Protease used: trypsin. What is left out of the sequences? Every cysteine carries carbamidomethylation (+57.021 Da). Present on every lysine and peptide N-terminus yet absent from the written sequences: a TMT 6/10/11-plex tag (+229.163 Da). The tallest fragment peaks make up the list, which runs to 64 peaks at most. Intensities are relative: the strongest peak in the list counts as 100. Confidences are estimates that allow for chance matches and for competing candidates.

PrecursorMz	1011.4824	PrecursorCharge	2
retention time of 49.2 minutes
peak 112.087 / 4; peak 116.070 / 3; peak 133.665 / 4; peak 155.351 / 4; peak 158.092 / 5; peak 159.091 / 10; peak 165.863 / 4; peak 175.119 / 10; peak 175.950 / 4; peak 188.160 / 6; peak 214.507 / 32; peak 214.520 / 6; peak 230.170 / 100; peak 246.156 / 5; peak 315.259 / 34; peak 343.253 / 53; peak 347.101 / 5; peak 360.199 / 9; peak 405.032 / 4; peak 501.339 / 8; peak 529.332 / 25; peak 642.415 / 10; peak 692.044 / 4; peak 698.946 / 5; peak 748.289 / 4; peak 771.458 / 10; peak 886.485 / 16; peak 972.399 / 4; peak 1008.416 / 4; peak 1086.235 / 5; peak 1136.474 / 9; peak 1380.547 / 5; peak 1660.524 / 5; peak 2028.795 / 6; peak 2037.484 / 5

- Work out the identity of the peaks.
  175.119 is y(1) +R | 246.156 is y(2) +A | 360.199 is y(3) +N | 1008.416 is y(9) | 1136.474 is y(10) +Q | 1380.547 is y(12) +ED | 343.253 is b(1) +I | 529.332 is b(2) +W | 642.415 is b(3) +I | 771.458 is b(4) +E | 886.485 is b(5) +D | 158.092 is y(1)-NH3 | 315.259 is a(1) | 501.339 is a(2) | 347.101 is internal CGE | 112.087 is immonium R-NH3 | 159.091 is immonium W | 230.170 is whole tag

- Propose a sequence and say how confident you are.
  * IWIEDQSTNCGENAR 99%

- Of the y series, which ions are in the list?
  y1, y2, y3, y9, y10 and y12.

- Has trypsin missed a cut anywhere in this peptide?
  None.

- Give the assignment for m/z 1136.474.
  The signal at m/z 1136.474 corresponds to y(10), namely the last 10 residues (QSTNCGENAR), charge 1+.

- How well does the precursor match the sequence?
  Theoretical m/z 1011.4810; mass error +1.3 ppm.